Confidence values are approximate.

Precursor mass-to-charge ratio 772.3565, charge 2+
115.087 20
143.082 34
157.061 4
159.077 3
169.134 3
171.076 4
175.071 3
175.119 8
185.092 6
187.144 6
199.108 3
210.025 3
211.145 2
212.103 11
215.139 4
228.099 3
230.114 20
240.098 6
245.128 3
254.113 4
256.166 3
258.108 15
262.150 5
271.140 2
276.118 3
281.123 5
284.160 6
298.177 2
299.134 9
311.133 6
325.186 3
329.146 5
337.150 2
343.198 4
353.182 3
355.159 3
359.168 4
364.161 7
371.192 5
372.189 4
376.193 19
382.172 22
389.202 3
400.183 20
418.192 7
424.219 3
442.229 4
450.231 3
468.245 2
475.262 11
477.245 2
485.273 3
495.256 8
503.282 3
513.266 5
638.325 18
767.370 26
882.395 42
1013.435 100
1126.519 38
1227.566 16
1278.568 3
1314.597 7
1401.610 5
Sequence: AASSTIMDEYVNSR (confidence 0.99)
Mods: none | Chemical formula: C63H102N18O25S | Calculated monoisotopic mass: 1542.6984 Da | Error: +0.0 ppm | Intensity explained: 75% | Taxon: Leishmania tarentolae | Order not shown by the fragments: none
Assignments: 1013.435 y8; 882.395 y7; 1126.519 y9; 143.082 b2; 767.370 y6; 400.183 b5-H2O; 115.087 a2; 230.114 b3; 376.193 y3; 638.325 y5; 1227.566 y10; 258.108 int(SST-H2O); 475.262 y4; 212.103 b3-H2O; 299.134 b4-H2O; 175.119 y1; 1314.597 y11; 418.192 b5; 187.144 int(TI-CO); 513.266 b6-H2O; 262.150 y2; 359.168 y3-NH3; 215.139 int(TI); 157.061 int(SS-H2O); 389.202 int(SSTI); 159.077 int(AS); 276.118 int(SST); 175.071 int(SS)

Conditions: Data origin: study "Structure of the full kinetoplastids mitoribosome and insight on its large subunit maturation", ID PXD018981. Organisms in this study: Leishmania tarentolae and Trypanosoma cruzi cruzi. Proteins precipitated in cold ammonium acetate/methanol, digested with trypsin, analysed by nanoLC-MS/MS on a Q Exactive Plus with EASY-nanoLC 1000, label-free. Enzyme used for proteolysis: trypsin.